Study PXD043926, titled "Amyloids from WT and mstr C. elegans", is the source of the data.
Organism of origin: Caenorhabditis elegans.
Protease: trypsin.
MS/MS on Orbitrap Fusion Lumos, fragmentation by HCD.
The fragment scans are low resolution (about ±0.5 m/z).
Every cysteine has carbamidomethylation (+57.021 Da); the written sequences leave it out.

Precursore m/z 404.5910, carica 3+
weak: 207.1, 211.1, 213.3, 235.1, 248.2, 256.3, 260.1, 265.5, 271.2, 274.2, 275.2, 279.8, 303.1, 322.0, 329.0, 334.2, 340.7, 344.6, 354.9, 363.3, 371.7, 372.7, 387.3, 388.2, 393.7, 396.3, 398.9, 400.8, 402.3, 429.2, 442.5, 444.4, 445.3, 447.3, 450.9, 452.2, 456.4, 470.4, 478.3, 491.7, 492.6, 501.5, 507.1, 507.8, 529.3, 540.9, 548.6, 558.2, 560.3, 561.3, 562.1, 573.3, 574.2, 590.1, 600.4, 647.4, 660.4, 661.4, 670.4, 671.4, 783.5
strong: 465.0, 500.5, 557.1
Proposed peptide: VIAKLEQRVR
Reliability: firm
Other contenders: none
Modifications: none; Precursor error: +0.1 ppm; Intensity explained: 54%; Bond coverage: 5 of 9; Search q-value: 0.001; Protein match: Myosin-4 (unc-54, P02566); Residues: 1820-1829; Measured neutral mass: 1210.751 Da
Fragment annotation:
m/z 500.5: y8++
m/z 557.1: y9++
m/z 465.0: y7++
m/z 371.7: y9+++
m/z 400.8: y6++
m/z 274.2: y2
m/z 213.3: b2